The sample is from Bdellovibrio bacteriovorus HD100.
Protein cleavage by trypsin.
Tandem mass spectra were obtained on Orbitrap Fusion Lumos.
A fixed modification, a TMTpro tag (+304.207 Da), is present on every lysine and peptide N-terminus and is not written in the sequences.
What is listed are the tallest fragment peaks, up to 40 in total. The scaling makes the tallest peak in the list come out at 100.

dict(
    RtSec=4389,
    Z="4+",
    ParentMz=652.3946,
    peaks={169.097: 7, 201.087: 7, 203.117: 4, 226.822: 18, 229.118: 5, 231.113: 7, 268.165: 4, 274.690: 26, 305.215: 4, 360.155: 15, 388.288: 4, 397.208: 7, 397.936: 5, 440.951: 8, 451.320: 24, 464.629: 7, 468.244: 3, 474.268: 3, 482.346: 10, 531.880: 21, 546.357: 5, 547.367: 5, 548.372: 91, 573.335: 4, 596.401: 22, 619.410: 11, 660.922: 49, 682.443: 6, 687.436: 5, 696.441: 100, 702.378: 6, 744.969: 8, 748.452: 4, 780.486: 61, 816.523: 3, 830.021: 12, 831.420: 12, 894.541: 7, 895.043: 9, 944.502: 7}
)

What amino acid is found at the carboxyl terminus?
Lysine, K.

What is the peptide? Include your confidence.
LKLVEEAPAVEAEAPK
Match confidence: 99%
Competing matches: n/a

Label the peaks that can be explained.
169.097 internal AP, 201.087 internal EA, 229.118 internal VE, 268.165 internal PAV, 274.690 y2^2+, 305.215 whole tag, 397.208 internal PAVE, 451.320 y1, 468.244 internal PAVEA, 482.346 b3^2+, 531.880 b4^2+, 548.372 y2, 596.401 b5^2+, 619.410 y3, 660.922 b6^2+, 687.436 b7-H2O^2+, 696.441 b7^2+, 744.969 b8^2+, 748.452 y4, 780.486 b9^2+, 830.021 b10^2+, 894.541 b11^2+, 895.043 b11^2+ iso1

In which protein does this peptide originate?
Uncharacterized protein (Bd0952, Q6MPA7), residues 108 to 123.

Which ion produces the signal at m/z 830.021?
The peak at m/z 830.021 comes from b10^2+, that is, the first 10 residues (LKLVEEAPAV), charge 2+.

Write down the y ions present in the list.
y1, y2, y3 and y4.